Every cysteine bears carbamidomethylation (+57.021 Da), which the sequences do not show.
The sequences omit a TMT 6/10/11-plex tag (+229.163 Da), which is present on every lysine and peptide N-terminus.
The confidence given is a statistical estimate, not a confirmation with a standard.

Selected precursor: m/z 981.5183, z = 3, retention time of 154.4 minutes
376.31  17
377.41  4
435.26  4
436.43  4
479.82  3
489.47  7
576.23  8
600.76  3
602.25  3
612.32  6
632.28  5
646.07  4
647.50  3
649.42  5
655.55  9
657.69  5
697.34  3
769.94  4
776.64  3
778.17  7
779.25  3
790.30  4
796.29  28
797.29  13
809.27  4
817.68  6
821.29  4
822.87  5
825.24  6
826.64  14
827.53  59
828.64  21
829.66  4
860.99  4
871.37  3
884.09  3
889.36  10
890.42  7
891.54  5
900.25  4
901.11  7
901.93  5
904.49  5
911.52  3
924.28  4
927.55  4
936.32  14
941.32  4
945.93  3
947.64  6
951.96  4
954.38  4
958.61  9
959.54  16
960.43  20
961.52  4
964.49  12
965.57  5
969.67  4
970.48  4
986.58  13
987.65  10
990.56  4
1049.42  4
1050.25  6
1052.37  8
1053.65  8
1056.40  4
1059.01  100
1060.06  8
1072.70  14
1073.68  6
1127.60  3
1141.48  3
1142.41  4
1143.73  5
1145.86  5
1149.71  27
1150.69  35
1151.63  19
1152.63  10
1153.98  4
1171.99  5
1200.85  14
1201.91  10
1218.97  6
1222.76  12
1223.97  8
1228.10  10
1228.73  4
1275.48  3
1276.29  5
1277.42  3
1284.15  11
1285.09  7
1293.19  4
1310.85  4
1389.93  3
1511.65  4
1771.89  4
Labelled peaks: 376.31 y1, 377.41 y1 13C, 479.82 y6 2+, 489.47 y2, 655.55 b11 2+, 817.68 y12 2+, 827.53 y5, 828.64 y5 13C, 860.99 y13 2+, 936.32 b16 2+, 945.93 y15 2+, 958.61 y6, 1072.70 y7, 1073.68 y7 13C, 1127.60 y18 2+, 1143.73 y8, 1200.85 y9, 1201.91 y9 13C, 1222.76 b10, 1284.15 b22 2+
Best match: AMSLGTVYVASCCLGANMPQLLK (99%)
Modified residues: only the fixed ones; Monoisotopic mass: 2941.5303 Da; Cleavages seen: 11 of 22; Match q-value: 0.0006; Neutral mass: 2941.533 Da; Specificity: one end was not made by the enzyme

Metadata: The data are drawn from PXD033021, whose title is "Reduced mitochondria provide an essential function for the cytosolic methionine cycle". Organism: Paratrimastix pyriformis. Sample conditions: material: cells; tmt channels: differential centrifugation subcellular fractions (LOPIT). The enzyme used for digestion was trypsin. Note that the data were acquired on Orbitrap Fusion with CID fragmentation. Fragment m/z values are accurate only to about 0.5.